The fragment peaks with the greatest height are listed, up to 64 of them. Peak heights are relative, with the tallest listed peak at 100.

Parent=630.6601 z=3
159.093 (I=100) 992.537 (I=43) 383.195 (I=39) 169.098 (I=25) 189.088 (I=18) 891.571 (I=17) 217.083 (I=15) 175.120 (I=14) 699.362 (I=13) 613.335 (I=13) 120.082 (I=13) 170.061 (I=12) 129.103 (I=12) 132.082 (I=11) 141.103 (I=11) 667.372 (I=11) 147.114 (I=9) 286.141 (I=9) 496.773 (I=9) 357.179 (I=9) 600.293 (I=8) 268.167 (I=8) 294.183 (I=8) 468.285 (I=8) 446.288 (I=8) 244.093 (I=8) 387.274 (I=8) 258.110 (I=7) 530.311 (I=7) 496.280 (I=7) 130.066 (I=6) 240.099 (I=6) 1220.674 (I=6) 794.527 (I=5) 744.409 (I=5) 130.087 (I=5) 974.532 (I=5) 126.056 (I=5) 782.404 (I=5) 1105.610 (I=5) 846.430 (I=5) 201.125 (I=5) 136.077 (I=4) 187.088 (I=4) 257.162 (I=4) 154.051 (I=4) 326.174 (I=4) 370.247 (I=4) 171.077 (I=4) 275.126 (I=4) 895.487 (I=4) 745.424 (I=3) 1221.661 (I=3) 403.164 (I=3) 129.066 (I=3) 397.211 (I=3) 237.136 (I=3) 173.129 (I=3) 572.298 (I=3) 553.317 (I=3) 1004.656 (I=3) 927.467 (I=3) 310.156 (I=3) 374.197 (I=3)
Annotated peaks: 120.082 = imm F, 129.103 = y1-H2O, 130.087 = y1-NH3, 141.103 = internal PA-CO, 147.114 = y1, 159.093 = imm W, 169.098 = internal PA, 189.088 = a2, 217.083 = b2, 237.136 = internal HV, 268.167 = internal PAV, 275.126 = internal HH, 286.141 = internal AVD, 294.183 = y2, 326.174 = internal DIP, 374.197 = internal HHV, 383.195 = internal PAVD, 403.164 = b3, 496.280 = internal PAVDI, 496.773 = y8^2, 530.311 = y4, 553.317 = y9^2, 600.293 = internal PLDHH, 667.372 = y5, 699.362 = internal PLDHHV, 744.409 = y13^2, 782.404 = y6, 895.487 = y7, 974.532 = y8-H2O, 992.537 = y8
Candidates:
1. SEWPAVDIPLDHHVFK (prob. 0.99)
Elemental formula: C89H128N22O24; Calculated monoisotopic mass: 1888.9472 Da; Share of listed intensity explained: 66%; Bond coverage: 10 of 15

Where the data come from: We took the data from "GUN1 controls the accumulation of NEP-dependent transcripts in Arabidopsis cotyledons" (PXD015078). The material is from Arabidopsis thaliana. Sample details: strain: Col-0; genotype: wild type; material: seedlings (cotyledons); treatment: lincomycin; time: 6 days after sowing; extract: soluble protein fraction. Digest: trypsin. Acquisition instrument: Q Exactive.